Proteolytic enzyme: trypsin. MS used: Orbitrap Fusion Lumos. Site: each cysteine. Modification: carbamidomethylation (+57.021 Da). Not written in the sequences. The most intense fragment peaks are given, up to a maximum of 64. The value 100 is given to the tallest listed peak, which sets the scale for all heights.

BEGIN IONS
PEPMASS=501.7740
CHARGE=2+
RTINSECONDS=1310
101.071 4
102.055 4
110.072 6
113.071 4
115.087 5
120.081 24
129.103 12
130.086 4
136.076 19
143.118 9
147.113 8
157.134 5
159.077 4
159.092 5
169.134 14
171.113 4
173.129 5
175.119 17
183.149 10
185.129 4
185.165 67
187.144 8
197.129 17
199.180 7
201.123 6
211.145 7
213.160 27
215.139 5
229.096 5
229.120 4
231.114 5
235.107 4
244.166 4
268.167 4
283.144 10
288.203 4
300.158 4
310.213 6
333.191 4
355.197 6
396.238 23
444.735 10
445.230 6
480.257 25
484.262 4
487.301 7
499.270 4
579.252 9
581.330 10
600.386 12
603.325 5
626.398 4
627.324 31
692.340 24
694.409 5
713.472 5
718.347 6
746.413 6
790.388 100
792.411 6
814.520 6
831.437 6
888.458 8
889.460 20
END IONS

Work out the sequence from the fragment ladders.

Converting the precursor at m/z 501.7740 (2+) to neutral mass gives 1001.533 Da.

y ladder from the C-terminus, baseline water + proton = 19.018:
y1 175.119: +156.101 = R
y 480.257: +305.138 = an unresolved gap
y 627.324: +147.067 = F
y 790.388: +163.064 = Y
y 889.460: +99.072 = V
Final y -> MH+: 113.08 = L/I

Sequence with mass gaps: LVYF[305.138 Da]R. Read L as L or I.

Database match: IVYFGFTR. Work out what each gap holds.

GFT weighs 305.138, for the gap of 305.138.
The peptide's calculated mass is 1001.533 Da.

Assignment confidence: very likely, 95%
Annotation: imm. F at 120.08, imm. Y at 136.08, y1 at 175.12, a2 at 185.17, b2 at 213.16, y7++ at 445.23, y4 at 480.26, y5 at 627.32, y6 at 790.39, y7 at 889.46